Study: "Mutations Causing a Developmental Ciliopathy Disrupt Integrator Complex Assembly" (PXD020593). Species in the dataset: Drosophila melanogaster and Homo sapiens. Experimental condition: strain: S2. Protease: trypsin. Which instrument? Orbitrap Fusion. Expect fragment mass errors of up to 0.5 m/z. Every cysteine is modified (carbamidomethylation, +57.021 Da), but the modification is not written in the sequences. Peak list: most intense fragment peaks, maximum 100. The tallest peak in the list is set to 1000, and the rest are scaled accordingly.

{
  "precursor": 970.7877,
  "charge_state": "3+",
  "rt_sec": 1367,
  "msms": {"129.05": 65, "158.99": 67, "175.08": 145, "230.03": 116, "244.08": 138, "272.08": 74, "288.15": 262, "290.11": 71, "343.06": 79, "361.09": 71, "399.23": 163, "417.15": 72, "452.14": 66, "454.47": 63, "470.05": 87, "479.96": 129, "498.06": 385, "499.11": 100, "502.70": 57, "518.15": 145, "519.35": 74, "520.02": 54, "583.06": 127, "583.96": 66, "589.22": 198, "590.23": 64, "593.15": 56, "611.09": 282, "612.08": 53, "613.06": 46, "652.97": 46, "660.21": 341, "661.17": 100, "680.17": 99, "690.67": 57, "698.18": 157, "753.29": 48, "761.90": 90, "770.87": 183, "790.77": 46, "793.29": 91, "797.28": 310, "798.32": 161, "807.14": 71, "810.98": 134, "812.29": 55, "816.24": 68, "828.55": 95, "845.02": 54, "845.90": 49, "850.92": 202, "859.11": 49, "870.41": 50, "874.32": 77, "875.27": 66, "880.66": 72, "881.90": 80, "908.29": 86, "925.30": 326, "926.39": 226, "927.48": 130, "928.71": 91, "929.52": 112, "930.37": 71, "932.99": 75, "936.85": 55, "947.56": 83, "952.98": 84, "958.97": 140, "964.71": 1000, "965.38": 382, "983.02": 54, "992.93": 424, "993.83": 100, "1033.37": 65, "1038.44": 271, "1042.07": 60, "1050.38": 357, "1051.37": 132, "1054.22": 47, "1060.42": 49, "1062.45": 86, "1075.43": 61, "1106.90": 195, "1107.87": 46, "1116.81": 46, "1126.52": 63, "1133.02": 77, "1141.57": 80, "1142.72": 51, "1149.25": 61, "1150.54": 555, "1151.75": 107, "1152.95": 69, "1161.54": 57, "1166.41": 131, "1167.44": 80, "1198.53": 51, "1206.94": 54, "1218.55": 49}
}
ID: ECAHLSLN(deam)GASNDCTLQLQHAATELR
Estimated confidence: very high, 98%
Mods: deamidation on N8 | Calculated monoisotopic mass: 2909.3396 Da | Mass error: +0.6 ppm | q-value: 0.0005 | Source protein: Integrator complex subunit 14 (IntS14, Q9VPY0) | Location: 526-551 | Protein's organism: Drosophila melanogaster | Order not shown by the fragments: E1-C2, G9-N12, C14-T15
Fragment annotation: 175.08: y1, 288.15: y2, 417.15: y3, 518.15: y4, 589.22: y5, 660.21: y6, 797.28: y7, 925.30: y8, 1038.44: y9, 1166.41: y10, 770.87: y13 2+, 828.55: y14 2+, 992.93: y18 2+, 1050.38: y19 2+, 1106.90: y20 2+, 1150.54: y21 2+, 1206.94: y22 2+, 850.92: y23 3+, 290.11: b2, 361.09: b3, 498.06: b4, 611.09: b5, 698.18: b6, 816.24: b15 2+, 936.85: b17 2+, 1161.54: b21 2+, 343.06: b3-H2O, 479.96: b4-H2O, 593.15: b5-H2O, 680.17: b6-H2O, 793.29: b7-H2O, 908.29: b8-H2O, 470.05: a4, 1141.57: y21-H2O 2+ or b11, 499.11: b4 13C, 590.23: y5 13C, 612.08: b5 13C, 661.17: y6 13C, 798.32: y7 13C, 926.39: y8 13C, 1167.44: y10 13C